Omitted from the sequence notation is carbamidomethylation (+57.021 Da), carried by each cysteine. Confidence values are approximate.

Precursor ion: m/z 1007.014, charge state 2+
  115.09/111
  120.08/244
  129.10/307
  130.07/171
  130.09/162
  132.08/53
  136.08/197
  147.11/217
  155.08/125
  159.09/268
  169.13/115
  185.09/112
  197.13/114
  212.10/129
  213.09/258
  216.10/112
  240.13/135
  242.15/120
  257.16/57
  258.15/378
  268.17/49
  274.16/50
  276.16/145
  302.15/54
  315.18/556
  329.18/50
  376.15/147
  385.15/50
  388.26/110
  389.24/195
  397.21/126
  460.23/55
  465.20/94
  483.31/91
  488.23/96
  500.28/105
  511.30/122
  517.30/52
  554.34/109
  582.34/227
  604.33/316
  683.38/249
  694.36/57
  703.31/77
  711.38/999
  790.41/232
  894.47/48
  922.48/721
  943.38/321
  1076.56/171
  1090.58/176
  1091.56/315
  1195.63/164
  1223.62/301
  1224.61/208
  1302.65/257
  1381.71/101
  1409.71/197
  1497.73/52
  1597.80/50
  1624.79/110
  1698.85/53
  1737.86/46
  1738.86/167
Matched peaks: b7 711.38, b9 922.48, b3 315.18, y2-H2O 258.15, y5 604.33, y9 1091.56, y1-H2O 129.10, b12 1223.62, imm. W 159.09, y11 1302.65, a7 683.38, imm. F 120.08, y6 790.41, b6 582.34, y1 147.11, b13 1409.71, y3 389.24, b11 1076.56, a12 1195.63, y1-NH3 130.09, y2 276.16, internal PN 212.10, internal PVAE 397.21, internal PG 155.08, b5 511.30, internal QL 242.15, internal PV-CO 169.13, internal PV 197.13, internal SQ 216.10, b15 1624.79, a6 554.34, y4-NH3 500.28, a13 1381.71, internal PGFW 488.23, a5 483.31, b7-NH3 694.36, internal PGF 302.15, y15 1698.85, y4 517.30, internal SQL 329.18, internal PVA 268.17
First choice: SARPVAEPNPGFWSQLQ(deam)K [0.98]
Molecular formula: C91H137N25O27 | Bonds covered: 12 of 17 | Protein: Dual specificity phosphatase 28 (DUSP28, Q4G0W2) | Position in protein: 135-152 | Species: Homo sapiens | Neutral mass: 2012.013 Da | Residues the ladder does not order: S1-R3, P4-V5, P8-N9, P10-G11

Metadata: The biological source of the sample is Homo sapiens. Proteins were digested with trypsin. Peptides were fragmented with HCD.